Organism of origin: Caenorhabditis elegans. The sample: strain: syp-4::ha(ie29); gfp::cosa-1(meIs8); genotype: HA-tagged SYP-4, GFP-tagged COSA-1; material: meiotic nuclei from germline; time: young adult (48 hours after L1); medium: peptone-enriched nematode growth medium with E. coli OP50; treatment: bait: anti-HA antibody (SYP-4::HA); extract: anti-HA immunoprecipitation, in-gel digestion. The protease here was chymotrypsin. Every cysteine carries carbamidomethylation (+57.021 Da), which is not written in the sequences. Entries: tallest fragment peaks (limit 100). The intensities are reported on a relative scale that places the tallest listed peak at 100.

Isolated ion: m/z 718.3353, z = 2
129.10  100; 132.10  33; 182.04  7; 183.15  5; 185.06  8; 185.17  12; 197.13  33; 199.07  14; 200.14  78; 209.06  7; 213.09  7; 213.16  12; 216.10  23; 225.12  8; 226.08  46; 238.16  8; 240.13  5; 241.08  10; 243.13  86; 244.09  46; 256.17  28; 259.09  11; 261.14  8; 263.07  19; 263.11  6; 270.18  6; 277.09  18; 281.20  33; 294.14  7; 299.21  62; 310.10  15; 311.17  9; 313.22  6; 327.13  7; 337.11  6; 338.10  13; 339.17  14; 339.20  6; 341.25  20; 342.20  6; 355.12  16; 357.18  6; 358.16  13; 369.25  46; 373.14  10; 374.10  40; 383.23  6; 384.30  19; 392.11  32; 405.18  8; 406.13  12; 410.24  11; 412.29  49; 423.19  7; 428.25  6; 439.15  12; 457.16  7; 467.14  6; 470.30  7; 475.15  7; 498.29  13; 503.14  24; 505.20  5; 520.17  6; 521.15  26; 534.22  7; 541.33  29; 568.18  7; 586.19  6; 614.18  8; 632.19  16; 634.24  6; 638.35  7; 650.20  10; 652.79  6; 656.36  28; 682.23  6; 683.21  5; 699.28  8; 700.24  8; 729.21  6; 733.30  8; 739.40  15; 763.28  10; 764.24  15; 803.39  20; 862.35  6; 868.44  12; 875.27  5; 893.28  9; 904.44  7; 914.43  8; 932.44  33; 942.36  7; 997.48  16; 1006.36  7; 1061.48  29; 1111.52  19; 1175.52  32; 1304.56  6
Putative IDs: {"AKVIEDM[Oxidation]EENEL": "99%"}
Matched intensity: 51%; Bonds covered: 10 of 11; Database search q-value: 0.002; Protein's organism: Caenorhabditis elegans; Precursor neutral mass: 1434.656 Da; Peptide ends: one end was not made by the enzyme; Order not shown by the fragments: A1-K2
Annotated peaks: y1 +L = 132.10, y2 +E = 261.14, b2 +AK = 200.14, b3 +V = 299.21, b4 +I = 412.29, b5 +E = 541.33, b6 +D = 656.36, b7 +M[Oxidation] = 803.39, b8 +E = 932.44, b9 +E = 1061.48, b10 +N = 1175.52, b11 +E = 1304.56, b11^2 = 652.79, y2-H2O = 243.13, y3-H2O = 357.18, y3-NH3 = 358.16, y6-NH3 = 763.28, y8-H2O = 1006.36, b3-H2O = 281.20, b6-H2O = 638.35, b7-CH4SO = 739.40, b8-CH4SO = 868.44, b8-H2O = 914.43, b9-CH4SO = 997.48, b10-CH4SO = 1111.52, a4 = 384.30, a8 = 904.44, internal KVI = 341.25, internal VIE = 342.20, internal EEN-H2O = 355.12, internal EEN = 373.14, internal EDM[Oxidation]-H2O = 374.10, internal EDM[Oxidation] = 392.11, internal M[Oxidation]EE = 406.13, internal KVIE = 470.30, internal IEDM[Oxidation] = 505.20, internal M[Oxidation]EEN = 520.17, internal EDM[Oxidation]E = 521.15